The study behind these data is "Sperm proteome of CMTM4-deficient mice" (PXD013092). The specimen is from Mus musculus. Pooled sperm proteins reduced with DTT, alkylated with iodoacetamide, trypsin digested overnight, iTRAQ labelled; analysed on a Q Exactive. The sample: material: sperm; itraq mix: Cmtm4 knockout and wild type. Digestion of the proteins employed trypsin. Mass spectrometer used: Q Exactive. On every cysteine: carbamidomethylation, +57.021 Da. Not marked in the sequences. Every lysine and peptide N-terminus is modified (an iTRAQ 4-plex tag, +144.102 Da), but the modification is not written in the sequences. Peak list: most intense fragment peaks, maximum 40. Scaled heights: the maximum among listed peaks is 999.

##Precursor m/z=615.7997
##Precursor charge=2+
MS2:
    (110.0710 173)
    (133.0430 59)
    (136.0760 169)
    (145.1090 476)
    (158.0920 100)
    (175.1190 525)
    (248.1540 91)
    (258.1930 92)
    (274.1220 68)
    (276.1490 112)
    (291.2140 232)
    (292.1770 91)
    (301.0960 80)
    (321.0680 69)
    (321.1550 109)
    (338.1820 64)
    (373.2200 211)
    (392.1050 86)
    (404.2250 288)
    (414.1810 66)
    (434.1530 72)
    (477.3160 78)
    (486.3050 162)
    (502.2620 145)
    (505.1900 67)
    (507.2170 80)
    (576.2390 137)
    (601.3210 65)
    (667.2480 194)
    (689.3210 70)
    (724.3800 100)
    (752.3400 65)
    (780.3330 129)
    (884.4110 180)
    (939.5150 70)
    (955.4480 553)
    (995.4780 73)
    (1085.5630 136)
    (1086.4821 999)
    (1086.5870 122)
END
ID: MACCLLYR, probability 0.99
Mods: only the fixed ones; Chemical formula: C49[13C]3H87N14[15N]O13S3; Calculated mass: 1229.5841 Da; Error: +0.6 ppm; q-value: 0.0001; Residues the ladder does not order: none
Matched peaks: Imm-C(cam) at 133.0430 | Imm-Y at 136.0760 | whole tag at 145.1090 | y1-NH3+ at 158.0920 | y1+ at 175.1190 | a1+ at 248.1540 | b1+ at 276.1490 | y2-NH3+ at 321.1550 | y2+ at 338.1820 | internal ACC at 392.1050 | internal CCL at 434.1530 | internal ACCL at 505.1900 | b3+ at 507.2170 | b4+ at 667.2480 | y5+ at 724.3800 | a5+ at 752.3400 | b5+ at 780.3330 | y6+ at 884.4110 | y7+ at 955.4480